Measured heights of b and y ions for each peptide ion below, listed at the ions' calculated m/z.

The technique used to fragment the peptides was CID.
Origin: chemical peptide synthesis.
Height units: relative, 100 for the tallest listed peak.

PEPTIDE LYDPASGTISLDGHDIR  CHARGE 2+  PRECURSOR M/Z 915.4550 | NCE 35
  277.155:1 (b2+)
  288.203:13 (y2+)
  392.182:2 (b3+)
  403.230:2 (y3+)
  456.730:1 (y8++)
  489.234:1 (b4+)
  513.272:1 (y9++)
  540.289:1 (y4+)
  560.271:2 (b5+)
  563.796:1 (y10++)
  592.307:1 (y11++)
  597.310:21 (y5+)
  635.823:4 (y12++)
  647.304:3 (b6+)
  671.341:1 (y13++)
  704.325:2 (b7+)
  712.337:11 (y6+)
  714.344:1 (b14++)
  719.868:100 (y14++)
  777.381:15 (y15++)
  805.373:4 (b8+)
  825.421:7 (y7+)
  828.399:1 (b16++)
  858.913:3 (y16++)
  918.457:1 (b9+)
  1005.489:2 (b10+)
  1025.537:9 (y9+)
  1118.573:3 (b11+)
  1126.585:5 (y10+)
  1183.607:12 (y11+)
  1233.600:5 (b12+)
  1270.639:10 (y12+)
  1290.621:1 (b13+)
  1341.676:2 (y13+)
  1427.680:3 (b14+)
  1438.729:5 (y14+)
  1542.707:12 (b15+)
  1553.755:1 (y15+)
  1655.791:2 (b16+)
  1716.819:1 (y16+)

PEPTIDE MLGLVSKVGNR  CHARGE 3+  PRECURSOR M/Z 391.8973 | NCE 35
  145.085:1 (y2++)
  175.119:1 (y1+)
  223.130:1 (y4++)
  245.132:10 (b2+)
  287.177:1 (y5++)
  289.162:1 (y2+)
  302.153:1 (b3+)
  330.693:1 (y6++)
  346.183:1 (y3+)
  365.220:1 (b7++)
  380.227:7 (y7++)
  414.754:1 (b8++)
  415.237:1 (b4+)
  436.769:2 (y8++)
  443.265:1 (b9++)
  445.252:2 (y4+)
  465.280:100 (y9++)
  514.306:1 (b5+)
  521.822:52 (y10++)
  573.347:1 (y5+)
  601.338:1 (b6+)
  660.379:1 (y6+)
  729.433:1 (b7+)
  759.447:1 (y7+)
  872.531:1 (y8+)

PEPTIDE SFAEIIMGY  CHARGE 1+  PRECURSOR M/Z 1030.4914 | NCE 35
  306.145:1 (b3+)
  370.143:1 (y3+)
  435.187:5 (b4+)
  483.227:4 (y4+)
  548.271:27 (b5+)
  596.311:4 (y5+)
  661.356:59 (b6+)
  725.354:2 (y6+)
  792.396:73 (b7+)
  796.391:3 (y7+)
  849.417:100 (b8+)
  943.459:1 (y8+)

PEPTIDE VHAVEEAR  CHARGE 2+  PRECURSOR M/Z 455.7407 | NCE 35
  175.119:5 (y1+)
  204.124:1 (b4++)
  237.135:56 (b2+)
  246.156:24 (y2+)
  252.624:1 (y4++)
  302.158:2 (y5++)
  308.172:22 (b3+)
  333.166:2 (b6++)
  368.685:1 (b7++)
  375.199:4 (y3+)
  406.206:53 (y7++)
  407.240:10 (b4+)
  504.241:12 (y4+)
  536.283:4 (b5+)
  603.310:21 (y5+)
  665.325:18 (b6+)
  674.347:100 (y6+)
  736.362:2 (b7+)
  811.406:1 (y7+)

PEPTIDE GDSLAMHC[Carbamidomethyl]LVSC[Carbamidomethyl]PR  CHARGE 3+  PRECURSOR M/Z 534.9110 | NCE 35
  173.056:18 (b2+)
  175.119:5 (y1+)
  260.088:10 (b3+)
  260.121:10 (y4++)
  272.172:8 (y2+)
  309.655:8 (y5++)
  366.197:2 (y6++)
  373.172:6 (b4+)
  432.202:14 (y3+)
  436.673:3 (b8++)
  444.209:9 (b5+)
  446.212:6 (y7++)
  493.215:40 (b9++)
  514.742:26 (y8++)
  519.234:100 (y4+)
  542.749:9 (b10++)
  575.249:2 (b6+)
  580.262:38 (y9++)
  586.265:13 (b11++)
  615.781:84 (y10++)
  618.303:41 (y5+)
  666.281:7 (b12++)
  672.323:23 (y11++)
  712.308:3 (b7+)
  714.807:3 (b13++)
  715.839:21 (y12++)
  731.387:3 (y6+)
  773.352:2 (y13++)
  872.339:1 (b8+)
  891.418:1 (y7+)
  985.423:6 (b9+)
  1084.491:1 (b10+)

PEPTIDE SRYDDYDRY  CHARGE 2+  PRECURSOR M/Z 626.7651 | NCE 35
  182.081:1 (y1+)
  244.140:5 (b2+)
  319.132:1 (b5++)
  338.182:54 (y2+)
  366.153:1 (y5++)
  407.204:3 (b3+)
  453.209:13 (y3+)
  458.178:1 (b7++)
  505.199:2 (y7++)
  522.231:56 (b4+)
  536.228:29 (b8++)
  583.249:1 (y8++)
  616.273:94 (y4+)
  637.258:100 (b5+)
  731.299:34 (y5+)
  800.321:6 (b6+)
  846.326:10 (y6+)
  915.348:64 (b7+)
  1009.390:22 (y7+)
  1071.449:1 (b8+)